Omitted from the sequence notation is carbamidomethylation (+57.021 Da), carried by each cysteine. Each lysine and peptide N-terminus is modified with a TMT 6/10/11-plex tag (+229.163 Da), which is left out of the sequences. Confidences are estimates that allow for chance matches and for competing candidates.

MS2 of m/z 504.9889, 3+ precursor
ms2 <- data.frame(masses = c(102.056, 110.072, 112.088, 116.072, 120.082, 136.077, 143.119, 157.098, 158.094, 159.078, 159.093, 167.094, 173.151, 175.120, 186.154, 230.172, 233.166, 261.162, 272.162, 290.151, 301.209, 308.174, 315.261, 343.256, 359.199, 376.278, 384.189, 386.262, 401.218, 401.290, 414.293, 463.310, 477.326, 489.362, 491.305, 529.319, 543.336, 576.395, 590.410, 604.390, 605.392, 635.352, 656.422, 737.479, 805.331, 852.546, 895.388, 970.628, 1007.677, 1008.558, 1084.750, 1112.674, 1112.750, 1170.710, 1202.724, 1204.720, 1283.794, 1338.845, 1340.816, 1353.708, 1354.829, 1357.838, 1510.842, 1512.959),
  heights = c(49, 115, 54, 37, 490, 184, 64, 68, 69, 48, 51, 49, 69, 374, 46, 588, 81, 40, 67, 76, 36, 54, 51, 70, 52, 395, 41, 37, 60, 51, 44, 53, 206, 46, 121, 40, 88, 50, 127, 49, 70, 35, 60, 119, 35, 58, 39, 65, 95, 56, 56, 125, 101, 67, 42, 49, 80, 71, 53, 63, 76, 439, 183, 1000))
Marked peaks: immonium E (102.056), immonium R-NH3 (112.088), y1-NH3 (158.094), y1 (175.120), tag ion (230.172), a1 (315.261), b1 (343.256), y3-NH3 (384.189), y3 (401.218), b2 (414.293), b3 (543.336), b4 (656.422), b5-H2O (737.479), y6 (970.628), a6 (1084.750), b6 (1112.750), y8 (1170.710), b8 (1338.845), precursor (1512.959)
Best match: LAEIVKPER
Reliability: 0.99
Close rivals: none found
Mods: only the fixed ones; Chemical formula: C63[13C]8H123N15[15N]2O18; Monoisotopic mass: 1511.9441 Da; Mass error: +0.5 ppm; Matched intensity: 41%; Backbone bonds with an ion: 6 of 8; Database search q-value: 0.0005; Source protein: Ribosome-binding ATPase YchF (ychF, Q0K6G9); Organism: Cupriavidus necator; Neutral mass: 1511.945 Da

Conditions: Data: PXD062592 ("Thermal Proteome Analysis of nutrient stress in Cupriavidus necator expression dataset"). The sample was sourced from Cupriavidus necator H16. Sample details: strain: H16; material: cells. Protease used: trypsin. Recorded on Q Exactive. Processing: isotope clusters collapsed and converted to charge 1; other peaks left as measured.